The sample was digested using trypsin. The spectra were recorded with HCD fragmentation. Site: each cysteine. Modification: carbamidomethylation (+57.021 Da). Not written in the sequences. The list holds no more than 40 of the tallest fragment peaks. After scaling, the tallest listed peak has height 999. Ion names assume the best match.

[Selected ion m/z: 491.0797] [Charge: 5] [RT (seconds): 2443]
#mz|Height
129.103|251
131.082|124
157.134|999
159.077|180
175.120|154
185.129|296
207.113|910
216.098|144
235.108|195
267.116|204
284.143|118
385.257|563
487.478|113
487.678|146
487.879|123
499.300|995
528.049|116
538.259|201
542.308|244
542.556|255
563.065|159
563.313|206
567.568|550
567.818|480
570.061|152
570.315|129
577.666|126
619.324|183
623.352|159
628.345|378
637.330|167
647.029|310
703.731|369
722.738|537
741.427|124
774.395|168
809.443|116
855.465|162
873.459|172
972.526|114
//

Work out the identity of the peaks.
538.259 is y5+, 637.330 is y6+ +V, 774.395 is y7+ +H, 873.459 is y8+ +V, 972.526 is y9+ +V, 809.443 is y14++, 577.666 is y15+++ +L, 623.352 is y16+++ +H, 647.029 is y17+++ +A, 703.731 is y19+++ +GI, 722.738 is y20+++ +G, 185.129 is b2+ +AL, 129.103 is y1-H2O+, 542.308 is y10-NH3++, 157.134 is a2+, 487.478 is precursor-H2O^5, 487.678 is precursor-NH3^5, 216.098 is internal TGG, 499.300 is internal KQNK, 487.879 is precursor-NH3^5 isotope

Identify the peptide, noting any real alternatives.
* ALTGGIAHLFKQNKVVHVNGYGK - 0.99

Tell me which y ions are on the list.
y5, y6, y7, y8, y9, y14, y15, y16, y17, y19 and y20.

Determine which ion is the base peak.
The peak at m/z 157.134 is assigned to a2+, which represents the first 2 residues (AL), charge 1+, minus CO.